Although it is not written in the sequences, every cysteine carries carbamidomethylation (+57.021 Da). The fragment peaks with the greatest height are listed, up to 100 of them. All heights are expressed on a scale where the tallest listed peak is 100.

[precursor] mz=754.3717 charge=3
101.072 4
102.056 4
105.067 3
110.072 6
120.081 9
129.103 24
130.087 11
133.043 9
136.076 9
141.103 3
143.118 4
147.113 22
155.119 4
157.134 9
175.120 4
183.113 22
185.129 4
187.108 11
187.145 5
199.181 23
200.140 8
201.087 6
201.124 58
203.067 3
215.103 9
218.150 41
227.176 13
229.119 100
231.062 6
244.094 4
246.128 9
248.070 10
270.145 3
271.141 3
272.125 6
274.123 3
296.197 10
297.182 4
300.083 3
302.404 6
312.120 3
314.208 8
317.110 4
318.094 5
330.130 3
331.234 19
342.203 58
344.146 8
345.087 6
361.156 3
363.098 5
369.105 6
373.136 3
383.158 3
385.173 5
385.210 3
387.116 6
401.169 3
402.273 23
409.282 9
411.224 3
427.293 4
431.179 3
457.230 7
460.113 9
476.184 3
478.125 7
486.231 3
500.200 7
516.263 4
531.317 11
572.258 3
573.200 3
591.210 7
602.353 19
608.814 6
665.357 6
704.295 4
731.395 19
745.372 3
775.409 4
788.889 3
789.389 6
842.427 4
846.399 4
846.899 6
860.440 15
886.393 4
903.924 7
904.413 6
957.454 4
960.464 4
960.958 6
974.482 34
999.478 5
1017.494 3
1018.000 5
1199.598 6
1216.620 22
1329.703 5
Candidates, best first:
* IDLLDDSCIK[GG]NEEAEALAK [99%]
Calculated mass: 2260.0893 Da | Precursor mass error: +1.8 ppm | Matched intensity: 77% | Bond coverage: 16 of 18
Annotation:
102.056,E immonium
129.103,y_1-H2O
130.087,y_1-NH3
133.043,C(cam) immonium
147.113,y_1
157.134,internal AL-CO
185.129,internal AL
199.181,internal LL-CO
200.140,y_2-H2O
201.087,internal EA
201.124,a_2
203.067,internal DS
218.150,y_2
227.176,internal LL
229.119,b_2
231.062,internal DD
244.094,internal NE
246.128,internal CI-CO
248.070,internal SC
272.125,internal AEA
274.123,internal CI
300.083,internal DDS-H2O
312.120,internal EEA-H2O
314.208,a_3
318.094,internal DDS
330.130,internal EEA
331.234,y_3
342.203,b_3
344.146,internal LDD
345.087,internal DSC-H2O
361.156,internal SCI
363.098,internal DSC
373.136,internal NEE
385.210,internal AEAL
401.169,internal EAEA
402.273,y_4
431.179,internal LDDS
457.230,internal DLLD
476.184,internal DSCI
478.125,internal DDSC
486.231,internal K[GG]NE
516.263,internal CIK[GG]
531.317,y_5
602.353,y_6
608.814,y_10²⁺
665.357,y_11²⁺
731.395,y_7
745.372,y_12²⁺
788.889,y_13²⁺
789.389,y_13²⁺ M+1
842.427,y_8-H2O
846.399,y_14²⁺
846.899,y_14²⁺ M+1
860.440,y_8
957.454,y_9-NH3
960.464,y_16²⁺
960.958,y_16²⁺ M+1
974.482,y_9
1199.598,y_10-NH3
1216.620,y_10
1329.703,y_11

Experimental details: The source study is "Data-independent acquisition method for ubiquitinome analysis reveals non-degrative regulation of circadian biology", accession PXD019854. The analysed material came from Homo sapiens. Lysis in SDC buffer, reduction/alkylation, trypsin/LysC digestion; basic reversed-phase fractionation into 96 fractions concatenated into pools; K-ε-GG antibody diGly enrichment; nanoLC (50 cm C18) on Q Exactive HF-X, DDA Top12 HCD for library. Sample conditions: strain: U2OS; material: cells; treatment: MG132 (proteasome inhibitor); dose: 10 µM; time: 4 h; medium: DMEM with 10% fetal bovine serum; extract: diGly (K-ε-GG) antibody enrichment; fraction: pool P1. Proteins were cut into peptides with trypsin. Ion dissociation was performed by HCD.